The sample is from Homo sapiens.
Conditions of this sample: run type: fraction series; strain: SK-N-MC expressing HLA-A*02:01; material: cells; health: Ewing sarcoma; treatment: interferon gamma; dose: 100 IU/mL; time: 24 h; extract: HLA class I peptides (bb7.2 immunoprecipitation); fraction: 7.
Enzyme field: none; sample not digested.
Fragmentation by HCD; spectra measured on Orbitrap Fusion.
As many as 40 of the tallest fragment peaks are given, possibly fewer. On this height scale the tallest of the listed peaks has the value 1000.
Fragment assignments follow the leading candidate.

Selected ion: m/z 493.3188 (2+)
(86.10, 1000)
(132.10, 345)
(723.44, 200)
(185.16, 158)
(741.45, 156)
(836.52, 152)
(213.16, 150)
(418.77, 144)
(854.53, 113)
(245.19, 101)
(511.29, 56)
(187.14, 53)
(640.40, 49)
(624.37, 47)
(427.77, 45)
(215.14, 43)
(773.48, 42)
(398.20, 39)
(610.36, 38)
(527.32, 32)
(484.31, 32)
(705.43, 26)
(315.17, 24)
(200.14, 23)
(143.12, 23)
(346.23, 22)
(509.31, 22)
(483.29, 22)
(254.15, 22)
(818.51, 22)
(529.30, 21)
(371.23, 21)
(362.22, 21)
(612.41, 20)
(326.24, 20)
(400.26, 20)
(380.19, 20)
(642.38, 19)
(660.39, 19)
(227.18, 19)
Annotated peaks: L/I immonium 86.10, y_1 132.10, a_2 185.16, int(LT-CO) 187.14, b_2 213.16, int(LT) 215.14, y_2-H2O 227.18, y_2 245.19, int(LGSG) 315.17, b_3 326.24, y_3 346.23, int(LLGS) 371.23, parent-H2O^2 484.31, b_6-H2O 509.31, b_6 527.32, a_7 612.41, b_7 640.40, y_7-H2O 642.38, y_7 660.39, b_8-H2O 723.44, b_8 741.45, y_8 773.48, b_9-H2O 836.52, b_9 854.53
Rank 1: VLLGSGLTIL (firm, 98%)
Modified residues: none; Elemental formula: C46H84N10O13; Precursor error: +1.1 ppm; Matched intensity: 83%; Cleavages seen: 6 of 9; Observed mass: 984.623 Da